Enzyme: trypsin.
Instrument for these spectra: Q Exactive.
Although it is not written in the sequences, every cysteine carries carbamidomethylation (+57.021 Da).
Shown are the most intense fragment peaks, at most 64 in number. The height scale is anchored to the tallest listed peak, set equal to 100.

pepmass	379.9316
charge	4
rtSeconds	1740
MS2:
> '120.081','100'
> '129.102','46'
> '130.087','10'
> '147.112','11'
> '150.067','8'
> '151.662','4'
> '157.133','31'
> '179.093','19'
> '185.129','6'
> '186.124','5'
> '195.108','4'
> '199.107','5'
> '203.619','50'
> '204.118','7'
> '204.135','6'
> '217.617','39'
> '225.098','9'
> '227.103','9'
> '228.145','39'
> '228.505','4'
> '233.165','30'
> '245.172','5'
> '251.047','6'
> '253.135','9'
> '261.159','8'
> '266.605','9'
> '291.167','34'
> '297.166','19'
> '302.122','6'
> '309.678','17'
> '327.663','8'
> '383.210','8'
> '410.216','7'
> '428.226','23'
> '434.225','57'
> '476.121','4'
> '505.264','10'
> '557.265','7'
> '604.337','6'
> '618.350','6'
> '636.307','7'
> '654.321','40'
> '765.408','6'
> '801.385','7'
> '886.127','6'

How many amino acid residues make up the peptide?
13 amino acid residues.

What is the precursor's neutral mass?
1515.697 Da, which is the difference m/z − 1.00728 multiplied by 4.

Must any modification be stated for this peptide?
Yes, it has phosphorylation on S3.

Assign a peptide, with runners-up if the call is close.
RAS[Phospho]HALFPEHSGK
Conf.: 99%

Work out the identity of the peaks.
immonium F (120.081); y1-H2O (129.102); y1-NH3 (130.087); y1 (147.112); internal AL-CO (157.133); internal AL (185.129); y2-H2O (186.124); internal PE-CO (199.107); y2 (204.135); b4-H3PO4++ (217.617); internal HS (225.098); internal PE (227.103); b2 (228.145); internal LF-CO (233.165); b5-H3PO4++ (253.135); internal LF (261.159); b4++ (266.605); y3 (291.167); b3-H3PO4 (297.166); b5++ (302.122); b6-H3PO4++ (309.678); y6++ (327.663); b7-H3PO4++ (383.210); y4-H2O (410.216); y4 (428.226); b4-H3PO4 (434.225); b5-H3PO4 (505.264); y5 (557.265); b6-H3PO4 (618.350); y6-H2O (636.307); y6 (654.321); b7-H3PO4 (765.408); y7 (801.385)

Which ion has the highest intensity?
The ion at m/z 120.081 is immonium F, corresponding to the immonium ion of phenylalanine.

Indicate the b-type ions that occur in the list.
b2, b4 and b5.

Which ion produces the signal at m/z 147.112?
The identity of the m/z 147.112 peak is y1: the last residue (K), charge 1+.

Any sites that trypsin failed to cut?
1 skipped, after R1.